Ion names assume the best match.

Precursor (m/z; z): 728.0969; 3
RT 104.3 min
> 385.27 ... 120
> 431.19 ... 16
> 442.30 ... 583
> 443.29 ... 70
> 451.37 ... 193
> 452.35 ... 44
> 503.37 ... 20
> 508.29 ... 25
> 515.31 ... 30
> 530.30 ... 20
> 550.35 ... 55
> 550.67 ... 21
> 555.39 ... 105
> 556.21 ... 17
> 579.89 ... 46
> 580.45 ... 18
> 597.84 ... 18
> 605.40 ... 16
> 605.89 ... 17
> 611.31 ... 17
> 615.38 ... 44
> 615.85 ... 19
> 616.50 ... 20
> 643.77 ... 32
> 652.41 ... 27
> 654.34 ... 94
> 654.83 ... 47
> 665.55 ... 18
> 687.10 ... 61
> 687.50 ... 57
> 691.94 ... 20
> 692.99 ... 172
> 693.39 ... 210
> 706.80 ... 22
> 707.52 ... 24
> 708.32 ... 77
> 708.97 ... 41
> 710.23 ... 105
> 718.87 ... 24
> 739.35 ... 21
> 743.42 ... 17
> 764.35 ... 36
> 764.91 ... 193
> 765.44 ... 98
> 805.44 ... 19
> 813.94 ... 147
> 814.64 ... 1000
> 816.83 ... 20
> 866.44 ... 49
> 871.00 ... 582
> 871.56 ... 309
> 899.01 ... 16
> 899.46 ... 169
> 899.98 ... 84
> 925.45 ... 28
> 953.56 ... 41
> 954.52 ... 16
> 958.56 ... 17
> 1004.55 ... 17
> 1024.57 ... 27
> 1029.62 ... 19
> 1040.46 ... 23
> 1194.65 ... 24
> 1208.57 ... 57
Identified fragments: 385.27 = y3 +PIR | 442.30 = y4 +G | 555.39 = y5 +L | 654.34 = y6 +V | 953.56 = y9 +GEL | 1024.57 = y10 +A | 503.37 = b2 +[TMTpro]-VV | 958.56 = b7 | 1029.62 = b8 +A | 579.89 = b9^2 +E | 615.38 = b10^2 +A | 708.32 = b12^2 +GE | 764.91 = b13^2 +L | 814.64 = b14^2 +V | 871.00 = b15^2 +L | 899.46 = b16^2 +G | 443.29 = y4+i | 556.21 = y5+i | 954.52 = y9+i
Best candidate: [TMTpro]-VVLGGDLAEAGELVLGPIR
Conf.: 0.90
Molecular formula: C92[13C]7H169N23[15N]2O29 | Monoisotopic mass: 2181.2694 Da | Error: -0.2 ppm | Backbone bonds with an ion: 10 of 18 | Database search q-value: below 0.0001 | Protein match: N-acetylmannosamine kinase (KY5_6182, A0A291QHB2) | Neutral mass: 2181.269 Da | Residues whose order the peaks leave open: V1-V2, L3-L7, G11-E12, P17-R19

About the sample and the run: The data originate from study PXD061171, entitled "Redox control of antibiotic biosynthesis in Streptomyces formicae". The sample was prepared from Streptomyces formicae. The sample: material: whole-cell biomass; medium: SFM agar; time: 5 days growth. Proteolysis: trypsin. Spectra were recorded on Orbitrap Eclipse using CID fragmentation. Fragment tolerance: 0.5 m/z.